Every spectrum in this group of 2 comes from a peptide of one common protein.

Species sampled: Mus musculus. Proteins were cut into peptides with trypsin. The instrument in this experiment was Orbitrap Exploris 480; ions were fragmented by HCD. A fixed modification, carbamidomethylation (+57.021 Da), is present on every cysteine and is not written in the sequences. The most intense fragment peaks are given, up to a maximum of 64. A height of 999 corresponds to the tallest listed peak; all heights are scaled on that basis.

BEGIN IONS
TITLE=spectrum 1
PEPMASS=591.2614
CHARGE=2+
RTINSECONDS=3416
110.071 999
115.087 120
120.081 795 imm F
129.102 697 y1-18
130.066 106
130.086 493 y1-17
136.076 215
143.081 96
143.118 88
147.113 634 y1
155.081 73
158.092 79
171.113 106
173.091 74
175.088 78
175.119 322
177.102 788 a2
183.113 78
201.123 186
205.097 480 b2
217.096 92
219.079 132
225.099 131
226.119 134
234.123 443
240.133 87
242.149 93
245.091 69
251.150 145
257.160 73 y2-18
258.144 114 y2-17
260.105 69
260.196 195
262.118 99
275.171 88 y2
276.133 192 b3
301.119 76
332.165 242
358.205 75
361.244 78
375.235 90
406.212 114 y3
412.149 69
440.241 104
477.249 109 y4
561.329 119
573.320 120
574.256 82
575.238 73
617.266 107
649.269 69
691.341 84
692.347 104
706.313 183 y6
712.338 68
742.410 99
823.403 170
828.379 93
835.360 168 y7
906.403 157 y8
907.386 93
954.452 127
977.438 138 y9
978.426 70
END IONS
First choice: GFAAENDAMQK, 90%

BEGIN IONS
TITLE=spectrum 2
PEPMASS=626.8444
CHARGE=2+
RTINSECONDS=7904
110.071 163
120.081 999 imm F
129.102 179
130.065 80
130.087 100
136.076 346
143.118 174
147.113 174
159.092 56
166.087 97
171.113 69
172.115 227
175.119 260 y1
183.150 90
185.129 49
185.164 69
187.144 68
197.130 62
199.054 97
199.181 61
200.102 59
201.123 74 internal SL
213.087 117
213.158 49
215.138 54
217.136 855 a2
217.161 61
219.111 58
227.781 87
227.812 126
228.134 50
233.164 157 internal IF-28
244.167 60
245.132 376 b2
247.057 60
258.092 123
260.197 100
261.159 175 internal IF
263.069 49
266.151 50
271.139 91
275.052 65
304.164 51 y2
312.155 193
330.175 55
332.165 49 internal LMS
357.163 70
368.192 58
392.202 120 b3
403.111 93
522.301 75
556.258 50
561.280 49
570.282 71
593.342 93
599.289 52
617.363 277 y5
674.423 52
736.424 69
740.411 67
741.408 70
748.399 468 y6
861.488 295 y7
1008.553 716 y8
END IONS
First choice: MIFLMSLLER, 99%

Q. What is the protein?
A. DNA excision repair protein ERCC-6-like (Ercc6l, Q8BHK9).

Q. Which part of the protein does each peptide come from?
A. MIFLMSLLER (465-474), GFAAENDAMQK (836-846).

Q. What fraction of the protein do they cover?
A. 2% coverage, from 21 of 1240 residues.